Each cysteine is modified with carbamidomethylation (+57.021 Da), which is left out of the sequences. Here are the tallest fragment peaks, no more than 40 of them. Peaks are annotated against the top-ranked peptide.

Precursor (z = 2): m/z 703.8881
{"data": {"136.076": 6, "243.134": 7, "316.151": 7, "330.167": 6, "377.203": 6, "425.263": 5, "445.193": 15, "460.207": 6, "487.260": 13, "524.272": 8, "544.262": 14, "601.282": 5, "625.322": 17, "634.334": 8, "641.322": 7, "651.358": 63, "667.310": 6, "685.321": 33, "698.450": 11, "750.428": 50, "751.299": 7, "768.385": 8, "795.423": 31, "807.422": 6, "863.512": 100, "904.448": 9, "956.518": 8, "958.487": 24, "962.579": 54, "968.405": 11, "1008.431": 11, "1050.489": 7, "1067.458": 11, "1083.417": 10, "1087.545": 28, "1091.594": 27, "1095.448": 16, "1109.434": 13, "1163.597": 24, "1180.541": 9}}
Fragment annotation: 425.263 y3 | 651.358 y5 | 750.428 y6 | 863.512 y7 | 962.579 y8 | 316.151 b3 | 445.193 b4 | 544.262 b5 | 634.334 y5-NH3 | 243.134 int. LE
Call: SDLEVIVPEHLR - almost certain, 99%
Modified residues: none; Calculated mass: 1405.7565 Da; Cleavages seen: 6 of 11; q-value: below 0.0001; Organism: Toxoplasma gondii

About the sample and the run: The study covers Homo sapiens and Toxoplasma gondii RH. Proteolytic enzyme: trypsin. Spectra were acquired on Q Exactive HF.